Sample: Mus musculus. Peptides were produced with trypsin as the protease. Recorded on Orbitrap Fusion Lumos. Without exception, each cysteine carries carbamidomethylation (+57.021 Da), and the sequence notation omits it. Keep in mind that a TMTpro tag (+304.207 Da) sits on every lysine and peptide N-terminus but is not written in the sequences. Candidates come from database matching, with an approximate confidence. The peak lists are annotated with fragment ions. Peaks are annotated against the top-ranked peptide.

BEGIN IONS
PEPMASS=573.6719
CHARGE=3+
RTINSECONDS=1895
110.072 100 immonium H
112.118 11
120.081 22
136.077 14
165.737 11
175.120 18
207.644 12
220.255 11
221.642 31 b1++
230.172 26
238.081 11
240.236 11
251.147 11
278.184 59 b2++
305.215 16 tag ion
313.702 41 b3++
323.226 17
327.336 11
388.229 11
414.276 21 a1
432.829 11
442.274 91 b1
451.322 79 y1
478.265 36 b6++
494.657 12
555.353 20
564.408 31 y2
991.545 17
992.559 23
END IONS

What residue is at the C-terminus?
K (lysine).

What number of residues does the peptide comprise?
Number of residues: 10.

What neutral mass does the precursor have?
1717.994 Da, found by subtracting 1.00728 from the m/z and multiplying the difference by 3.

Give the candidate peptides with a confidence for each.
HLAVDDAELK
Reliability: 0.99
Not ruled out: none close

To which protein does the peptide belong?
Isoform 4 of Zinc finger protein 638 (Znf638, Q61464-4), residues 1830 to 1839.